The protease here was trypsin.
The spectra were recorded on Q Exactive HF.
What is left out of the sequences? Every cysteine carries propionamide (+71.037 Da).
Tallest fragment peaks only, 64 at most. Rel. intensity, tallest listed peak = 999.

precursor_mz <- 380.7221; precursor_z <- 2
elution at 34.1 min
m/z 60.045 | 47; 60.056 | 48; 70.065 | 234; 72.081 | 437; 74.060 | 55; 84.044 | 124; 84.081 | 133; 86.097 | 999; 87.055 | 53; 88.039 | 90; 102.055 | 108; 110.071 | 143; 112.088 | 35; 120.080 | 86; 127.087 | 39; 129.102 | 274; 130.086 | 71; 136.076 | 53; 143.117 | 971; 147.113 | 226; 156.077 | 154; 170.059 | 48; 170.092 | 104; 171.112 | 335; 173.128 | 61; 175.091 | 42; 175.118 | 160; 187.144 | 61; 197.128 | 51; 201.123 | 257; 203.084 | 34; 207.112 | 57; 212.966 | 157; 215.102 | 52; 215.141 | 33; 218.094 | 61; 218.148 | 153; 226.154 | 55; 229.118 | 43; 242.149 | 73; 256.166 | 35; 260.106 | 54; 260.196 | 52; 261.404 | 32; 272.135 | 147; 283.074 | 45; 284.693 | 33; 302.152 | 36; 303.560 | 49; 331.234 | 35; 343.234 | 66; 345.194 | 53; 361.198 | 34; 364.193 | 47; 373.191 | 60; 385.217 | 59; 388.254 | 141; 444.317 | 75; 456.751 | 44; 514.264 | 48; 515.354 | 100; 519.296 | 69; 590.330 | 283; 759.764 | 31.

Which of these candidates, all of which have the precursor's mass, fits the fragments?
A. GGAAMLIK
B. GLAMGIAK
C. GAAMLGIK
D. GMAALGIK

Answer: B
Counting the matched b and y ions gives 2 for A, 9 for B, 2 for C and 3 for D.

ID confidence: 0.99
Peak identities: 84.081 imm K-NH3; 86.097 imm L/I; 129.102 y1-H2O; 130.086 y1-NH3; 143.117 a2; 147.113 y1; 171.112 b2; 175.091 internal AM-CO; 201.123 y2-NH3; 203.084 internal AM; 218.148 y2; 242.149 b3; 260.106 internal AMG; 302.152 internal MGI; 331.234 y3; 345.194 a4; 373.191 b4; 388.254 y4; 519.296 y5; 590.330 y6